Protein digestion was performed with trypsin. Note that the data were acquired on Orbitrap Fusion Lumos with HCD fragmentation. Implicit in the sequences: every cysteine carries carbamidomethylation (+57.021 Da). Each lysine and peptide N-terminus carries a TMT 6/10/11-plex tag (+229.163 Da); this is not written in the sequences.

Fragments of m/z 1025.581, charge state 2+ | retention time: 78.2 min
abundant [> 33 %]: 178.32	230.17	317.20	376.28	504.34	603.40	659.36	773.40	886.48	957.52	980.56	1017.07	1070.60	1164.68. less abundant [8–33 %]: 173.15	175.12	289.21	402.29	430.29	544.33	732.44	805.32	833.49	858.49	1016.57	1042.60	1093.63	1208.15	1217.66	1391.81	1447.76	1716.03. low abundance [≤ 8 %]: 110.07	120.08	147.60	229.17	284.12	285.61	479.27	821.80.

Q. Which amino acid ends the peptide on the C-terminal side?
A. That is lysine (K).

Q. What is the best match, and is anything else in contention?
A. SINDNIAIFTEVQK 99%

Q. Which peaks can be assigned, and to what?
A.
ion	m/z
immonium F	120.08
whole tag	230.17
a1	289.21
b1	317.20
y1	376.28
a2	402.29
b2	430.29
y2	504.34
b3	544.33
y3	603.40
b4	659.36
y4	732.44
b5	773.40
y5	833.49
y13-18^2+	858.49
b6	886.48
b7	957.52
y6	980.56
parent-18^2+	1016.57
parent-17^2+	1017.07
a8	1042.60
b8	1070.60
y7	1093.63
y8	1164.68
b9	1217.66
y10	1391.81
b11	1447.76